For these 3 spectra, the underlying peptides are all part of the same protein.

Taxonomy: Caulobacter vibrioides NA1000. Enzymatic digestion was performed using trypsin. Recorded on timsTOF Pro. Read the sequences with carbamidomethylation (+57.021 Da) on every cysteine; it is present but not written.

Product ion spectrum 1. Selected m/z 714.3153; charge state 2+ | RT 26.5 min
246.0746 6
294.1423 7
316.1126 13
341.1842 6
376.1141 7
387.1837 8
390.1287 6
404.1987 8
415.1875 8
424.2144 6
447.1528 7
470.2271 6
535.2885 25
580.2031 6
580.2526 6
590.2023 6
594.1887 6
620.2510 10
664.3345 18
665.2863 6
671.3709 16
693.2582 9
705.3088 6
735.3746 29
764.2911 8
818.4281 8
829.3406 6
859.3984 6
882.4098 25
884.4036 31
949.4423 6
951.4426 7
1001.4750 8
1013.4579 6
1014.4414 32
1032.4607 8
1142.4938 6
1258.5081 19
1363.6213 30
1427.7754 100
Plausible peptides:
1) VADEMM(ox)AELQM(ox)K: 0.98
Fragment annotation: y2 at 294.1423 | ADE internal at 316.1126 | y3-H2O at 404.1987 | b4 at 415.1875 | ADEM internal at 447.1528 | y4 at 535.2885 | y10-H2O++ at 620.2510 | y5 at 664.3345 | y6-CH4SO at 671.3709 | b6 at 693.2582 | prec-H2O++ at 705.3088 | y6 at 735.3746 | b7 at 764.2911 | b8-CH4SO at 829.3406 | y7 at 882.4098 | y8 at 1013.4579 | y9 at 1142.4938

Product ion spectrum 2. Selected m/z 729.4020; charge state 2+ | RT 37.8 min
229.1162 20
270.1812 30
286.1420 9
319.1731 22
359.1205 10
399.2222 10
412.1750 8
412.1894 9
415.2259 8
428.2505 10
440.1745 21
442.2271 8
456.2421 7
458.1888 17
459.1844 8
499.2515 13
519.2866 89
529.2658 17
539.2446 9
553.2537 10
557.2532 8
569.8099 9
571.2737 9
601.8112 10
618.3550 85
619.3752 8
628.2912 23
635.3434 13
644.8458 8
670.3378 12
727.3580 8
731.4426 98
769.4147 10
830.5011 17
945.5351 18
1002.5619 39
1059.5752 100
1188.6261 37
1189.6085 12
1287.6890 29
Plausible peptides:
1) AVVEGGDVLVSLGSR: 0.99
Fragment annotation: VE internal at 229.1162 | b3 at 270.1812 | y3 at 319.1731 | EGGD internal at 359.1205 | b4 at 399.2222 | y4-NH3 at 415.2259 | a5 at 428.2505 | b5 at 456.2421 | y5 at 519.2866 | y6 at 618.3550 | b7 at 628.2912 | y13-H2O++ at 635.3434 | b8 at 727.3580 | y7 at 731.4426 | y8 at 830.5011 | y9 at 945.5351 | y10 at 1002.5619 | y11 at 1059.5752 | y12 at 1188.6261 | y13 at 1287.6890

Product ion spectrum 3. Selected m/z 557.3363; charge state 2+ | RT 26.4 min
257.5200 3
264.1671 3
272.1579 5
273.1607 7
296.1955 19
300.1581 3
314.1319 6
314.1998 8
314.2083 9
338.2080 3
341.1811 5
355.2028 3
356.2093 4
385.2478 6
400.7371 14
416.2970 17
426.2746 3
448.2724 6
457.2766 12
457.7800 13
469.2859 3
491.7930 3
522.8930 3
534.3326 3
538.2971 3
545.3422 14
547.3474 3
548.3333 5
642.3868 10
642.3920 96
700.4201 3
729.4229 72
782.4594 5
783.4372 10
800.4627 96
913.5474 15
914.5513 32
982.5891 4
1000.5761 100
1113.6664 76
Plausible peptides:
1) ISLASPEKIR: 0.99
Fragment annotation: b3-H2O at 296.1955 | b3 at 314.2083 | y6-H2O++ at 356.2093 | b4 at 385.2478 | y7++ at 400.7371 | y3 at 416.2970 | y8-H2O++ at 448.2724 | y8++ at 457.2766 | y8++ iso1 at 457.7800 | y9-H2O++ at 491.7930 | y4 at 545.3422 | prec-H2O++ at 548.3333 | y5 at 642.3920 | y6 at 729.4229 | y7-H2O at 782.4594 | y7-NH3 at 783.4372 | y7 at 800.4627 | y8 at 913.5474 | y9 at 1000.5761 | prec at 1113.6664

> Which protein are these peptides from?
DNA-directed RNA polymerase subunit beta' (rpoC, Q9AAU1).

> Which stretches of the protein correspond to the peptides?
ISLASPEKIR (23-32), VADEMMAELQMK (693-704), AVVEGGDVLVSLGSR (820-834).

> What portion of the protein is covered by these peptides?
A total of 37 of 1396 residues (3%).